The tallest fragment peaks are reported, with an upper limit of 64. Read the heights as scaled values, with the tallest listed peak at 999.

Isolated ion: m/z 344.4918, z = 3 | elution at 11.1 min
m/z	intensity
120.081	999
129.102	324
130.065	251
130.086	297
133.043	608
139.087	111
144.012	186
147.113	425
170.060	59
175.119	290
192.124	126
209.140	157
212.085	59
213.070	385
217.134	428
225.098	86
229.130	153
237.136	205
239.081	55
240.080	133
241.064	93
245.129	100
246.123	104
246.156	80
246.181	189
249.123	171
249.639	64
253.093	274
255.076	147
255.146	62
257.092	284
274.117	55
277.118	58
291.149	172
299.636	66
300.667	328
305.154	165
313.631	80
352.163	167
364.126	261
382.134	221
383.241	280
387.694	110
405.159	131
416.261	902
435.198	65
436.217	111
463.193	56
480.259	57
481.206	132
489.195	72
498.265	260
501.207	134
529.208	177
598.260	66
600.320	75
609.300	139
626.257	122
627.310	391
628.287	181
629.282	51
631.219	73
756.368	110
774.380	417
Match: C[+57.0215]PFEDHVK
ID confidence: almost certain
Modified residues: carbamidomethylation on C1
Molecular formula: C45H66N12O14S
Calculated mass: 1030.4542 Da
Precursor mass error: -0.6 ppm
Explained intensity: 65%
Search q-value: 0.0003
Precursor neutral mass: 1030.454 Da
Termini: one end was not made by the enzyme
Explained peaks:
120.081 imm. F
133.043 a1
217.134 internal-PF-CO
147.113 y1
774.380 y6
627.310 y5
129.102 y1-H2O
130.086 y1-NH3
383.241 y3
253.093 internal-DH
364.126 internal-EDH-H2O
498.265 y4
382.134 internal-EDH
237.136 internal-HV
246.181 y2
529.208 internal-FEDH
291.149 y7+++
249.123 internal-FE-CO
352.163 internal-DHV
305.154 y5-H2O++
209.140 internal-HV-CO
609.300 y5-H2O
240.080 b2-H2O
481.206 internal-EDHV
405.159 b3
192.124 y3++
626.257 internal-PFEDH
436.217 y7++
756.368 y6-H2O
387.694 y6++
245.129 internal-PF
225.098 internal-DH-CO
631.219 b5-H2O
489.195 internal-PFED
249.639 y4++
277.118 internal-FE
480.259 y4-H2O

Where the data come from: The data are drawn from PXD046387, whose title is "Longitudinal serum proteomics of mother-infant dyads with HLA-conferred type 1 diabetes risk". Organism: Homo sapiens. Sample details: material: serum; clinical group: HLA-conferred type 1 diabetes risk; time: time of delivery. Proteolysis was carried out with trypsin. Mass spectrometer: Q Exactive HF. Fragmentation method: HCD.